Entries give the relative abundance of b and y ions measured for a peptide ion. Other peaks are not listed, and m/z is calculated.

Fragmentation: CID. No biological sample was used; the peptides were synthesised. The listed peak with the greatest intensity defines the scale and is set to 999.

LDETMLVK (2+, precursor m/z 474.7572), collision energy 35
- (147.113, 70) y1
- (229.118, 430) b2
- (246.181, 70) y2
- (358.161, 80) b3
- (359.265, 90) y3
- (360.702, 20) y6^2+
- (418.215, 30) y7^2+
- (459.209, 60) b4
- (490.306, 90) y4
- (590.249, 30) b5
- (591.353, 250) y5
- (703.333, 60) b6
- (720.396, 999) y6
- (802.401, 80) b7
- (835.423, 330) y7

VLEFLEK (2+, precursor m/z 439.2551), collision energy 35
- (213.160, 260) b2
- (276.155, 20) y2
- (342.202, 30) b3
- (389.239, 20) y3
- (536.308, 90) y4
- (602.355, 10) b5
- (665.350, 999) y5
- (731.397, 20) b6
- (778.435, 120) y6

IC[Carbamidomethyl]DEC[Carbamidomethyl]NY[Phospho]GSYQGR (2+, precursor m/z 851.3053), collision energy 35
- (274.122, 150) b2
- (334.162, 20) y6^2+
- (360.199, 200) y3
- (389.149, 140) b3
- (512.698, 30) y8^2+
- (518.192, 120) b4
- (523.262, 410) y4
- (592.713, 40) y9^2+
- (610.294, 210) y5
- (657.234, 80) y10^2+
- (667.316, 999) y6
- (678.222, 100) b5
- (714.748, 80) y11^2+
- (792.265, 120) b6
- (794.763, 440) y12^2+
- (910.345, 290) y7
- (1024.388, 360) y8
- (1035.295, 290) b7
- (1092.316, 60) b8
- (1179.348, 130) b9
- (1184.419, 360) y9
- (1313.462, 140) y10
- (1342.412, 120) b10
- (1428.489, 440) y11
- (1470.470, 170) b11
- (1527.492, 40) b12

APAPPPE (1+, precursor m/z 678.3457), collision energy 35
- (245.113, 90) y2
- (342.166, 280) y3
- (434.240, 20) b5
- (439.219, 999) y4
- (510.256, 150) y5
- (607.309, 10) y6

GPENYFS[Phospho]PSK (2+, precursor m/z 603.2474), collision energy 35
- (234.145, 140) y2
- (284.124, 260) b3
- (323.136, 90) y5^2+
- (331.198, 779) y3
- (398.167, 180) b4
- (404.667, 70) y6^2+
- (461.689, 200) y7^2+
- (498.196, 999) y4
- (526.210, 250) y8^2+
- (561.230, 679) b5
- (574.737, 440) y9^2+
- (645.264, 819) y5
- (708.299, 320) b6
- (808.328, 370) y6
- (875.297, 70) b7
- (922.371, 589) y7
- (972.350, 10) b8
- (1051.413, 100) y8
- (1059.382, 100) b9

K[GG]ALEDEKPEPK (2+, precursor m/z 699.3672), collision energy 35
- (244.166, 60) y2
- (314.182, 130) b2
- (336.172, 20) b5^2+
- (364.203, 30) y6^2+
- (373.208, 60) y3
- (400.693, 30) b6^2+
- (427.266, 40) b3
- (464.740, 929) b7^2+
- (470.261, 70) y4
- (486.238, 140) y8^2+
- (513.267, 40) b8^2+
- (542.780, 809) y9^2+
- (556.309, 110) b4
- (578.298, 649) y10^2+
- (598.356, 749) y5
- (626.314, 140) b10^2+
- (671.336, 999) b5
- (727.398, 220) y6
- (800.378, 60) b6
- (842.425, 160) y7
- (928.473, 40) b7
- (971.468, 70) y8
- (1025.526, 80) b8
- (1084.552, 240) y9
- (1154.569, 110) b9
- (1155.589, 140) y10
- (1251.622, 90) b10

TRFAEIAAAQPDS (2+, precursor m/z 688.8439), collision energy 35
- (221.077, 10) y2
- (318.130, 480) y3
- (430.735, 20) b8^2+
- (446.188, 120) y4
- (466.253, 30) b9^2+
- (476.262, 10) b4
- (517.225, 40) y5
- (530.283, 50) b10^2+
- (578.809, 20) b11^2+
- (588.262, 80) y6
- (605.304, 40) b5
- (636.323, 60) b12^2+
- (659.299, 100) y7
- (718.388, 140) b6
- (772.384, 30) y8
- (789.425, 150) b7
- (860.462, 170) b8
- (931.500, 290) b9
- (1059.558, 999) b10
- (1119.532, 10) y11